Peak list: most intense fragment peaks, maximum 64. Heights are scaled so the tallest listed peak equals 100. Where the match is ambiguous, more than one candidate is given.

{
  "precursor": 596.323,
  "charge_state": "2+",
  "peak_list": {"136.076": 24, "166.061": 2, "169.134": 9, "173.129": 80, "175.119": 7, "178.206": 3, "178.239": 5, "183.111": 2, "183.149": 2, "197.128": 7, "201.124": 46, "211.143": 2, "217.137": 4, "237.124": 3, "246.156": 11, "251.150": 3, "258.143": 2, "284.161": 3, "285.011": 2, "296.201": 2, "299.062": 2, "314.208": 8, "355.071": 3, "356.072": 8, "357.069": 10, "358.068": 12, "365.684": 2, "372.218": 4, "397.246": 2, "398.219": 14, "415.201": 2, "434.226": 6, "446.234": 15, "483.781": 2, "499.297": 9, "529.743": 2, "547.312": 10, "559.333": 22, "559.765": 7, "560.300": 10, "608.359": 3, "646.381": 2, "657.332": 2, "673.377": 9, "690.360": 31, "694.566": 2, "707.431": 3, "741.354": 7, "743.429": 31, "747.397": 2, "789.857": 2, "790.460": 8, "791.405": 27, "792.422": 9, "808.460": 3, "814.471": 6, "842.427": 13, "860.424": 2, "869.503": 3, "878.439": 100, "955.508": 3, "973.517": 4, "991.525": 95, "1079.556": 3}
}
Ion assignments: a2 (173.129), y1 (175.119), b2-H2O (183.111), b2 (201.124), y2 (246.156), b3 (314.208), y4 (446.234), y6 (690.360), y7 (791.405), y8-H2O (860.424), y8 (878.439), y9-H2O (973.517), y9 (991.525)
Candidate: SILSTMIAEAR (prob. 99%)
Mods: none
Molecular formula: C50H90N14O17S
Monoisotopic mass: 1190.6329 Da
Bond coverage: 7 of 10
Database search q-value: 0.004
Cleavage: one end was not made by the enzyme
Order not fixed by the main ion series: S1-I2, M6-I7, A8-E9

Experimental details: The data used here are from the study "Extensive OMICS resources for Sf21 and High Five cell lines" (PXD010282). Species in the dataset: Spodoptera frugiperda and Trichoplusia ni. Sample conditions: strain: High Five; material: cells; extract: tryptic peptides, high pH reversed-phase prefractionated; method: MaxQuant Andromeda peak list, HCD FTMS. Peptides were generated by digestion with trypsin. Note that fragments of known charge are reported as if singly charged.